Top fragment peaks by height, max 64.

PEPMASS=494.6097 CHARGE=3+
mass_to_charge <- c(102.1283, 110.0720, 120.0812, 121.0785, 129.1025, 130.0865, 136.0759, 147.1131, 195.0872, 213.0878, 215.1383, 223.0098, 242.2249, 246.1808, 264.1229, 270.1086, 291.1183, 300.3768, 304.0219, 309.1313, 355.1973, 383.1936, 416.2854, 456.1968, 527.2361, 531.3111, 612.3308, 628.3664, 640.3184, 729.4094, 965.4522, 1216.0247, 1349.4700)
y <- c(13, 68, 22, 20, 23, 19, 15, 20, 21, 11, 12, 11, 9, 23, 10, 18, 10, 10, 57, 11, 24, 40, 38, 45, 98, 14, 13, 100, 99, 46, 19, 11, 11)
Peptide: HGNFALLTPDGLVK (99%)
Precursor error: +2.3 ppm | Backbone bonds with an ion: 11 of 13 | Measured neutral mass: 1480.807 Da | Residues whose order the peaks leave open: H1-G2, G11-L12
Fragment ions: 628.37 = y6, 640.32 = b6, 527.24 = b5, 110.07 = imm H, 729.41 = y7, 456.20 = b4, 383.19 = int. PDGL, 416.29 = y4, 246.18 = y2, 129.10 = y1-18, 120.08 = imm F, 195.09 = b2, 147.11 = y1, 130.09 = y1-17, 270.11 = int. PDG, 531.31 = y5, 215.14 = int. LT, 309.13 = b3, 213.09 = int. PD, 291.12 = b3-18, 264.12 = b5^2+

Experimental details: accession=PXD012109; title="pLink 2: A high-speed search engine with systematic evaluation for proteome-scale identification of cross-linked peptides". Sample source (organism): Escherichia coli. E. coli BL21 grown in unlabeled or 15N M9, cells mixed 1:1; periplasmic proteins released by osmotic shock with NEM, TCA precipitated, trypsin digested, fractionated; nano LC-MS/MS on Q Exactive HF. Digested with trypsin. Tandem mass spectra were obtained by HCD.